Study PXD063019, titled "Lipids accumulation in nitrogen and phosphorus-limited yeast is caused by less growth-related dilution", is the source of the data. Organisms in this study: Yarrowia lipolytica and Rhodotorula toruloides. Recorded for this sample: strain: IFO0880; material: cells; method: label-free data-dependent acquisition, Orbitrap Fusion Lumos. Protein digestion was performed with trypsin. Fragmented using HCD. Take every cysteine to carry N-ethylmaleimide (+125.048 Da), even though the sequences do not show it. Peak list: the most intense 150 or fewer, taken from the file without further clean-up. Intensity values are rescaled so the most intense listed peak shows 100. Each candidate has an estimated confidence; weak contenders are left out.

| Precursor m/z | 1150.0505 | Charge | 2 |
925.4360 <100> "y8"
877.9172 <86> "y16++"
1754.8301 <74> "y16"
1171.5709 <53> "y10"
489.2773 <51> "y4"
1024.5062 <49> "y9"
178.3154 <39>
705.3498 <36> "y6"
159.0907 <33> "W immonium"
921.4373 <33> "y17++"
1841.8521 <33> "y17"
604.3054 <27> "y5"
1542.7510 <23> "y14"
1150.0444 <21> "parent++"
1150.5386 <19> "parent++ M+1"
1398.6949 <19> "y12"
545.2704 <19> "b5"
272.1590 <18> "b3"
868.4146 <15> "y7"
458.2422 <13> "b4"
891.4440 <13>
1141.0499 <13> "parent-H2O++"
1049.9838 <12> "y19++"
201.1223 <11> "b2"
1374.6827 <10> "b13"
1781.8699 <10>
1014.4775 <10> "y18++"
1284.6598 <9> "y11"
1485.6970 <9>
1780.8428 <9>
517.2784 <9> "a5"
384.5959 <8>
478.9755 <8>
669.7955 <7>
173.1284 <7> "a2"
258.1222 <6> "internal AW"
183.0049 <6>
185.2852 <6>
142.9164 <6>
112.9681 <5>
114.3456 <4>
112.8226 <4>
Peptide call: SLAWSPDGSNLFVGYTDSQVR, probability 0.99
Modified residues: none | Calculated mass: 2298.0917 Da | Precursor mass error: -2.3 ppm | Intensity explained: 86% | Bond coverage: 14 of 20 | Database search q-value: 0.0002 | Observed mass: 2298.086 Da | Cleavage: one end was not made by the enzyme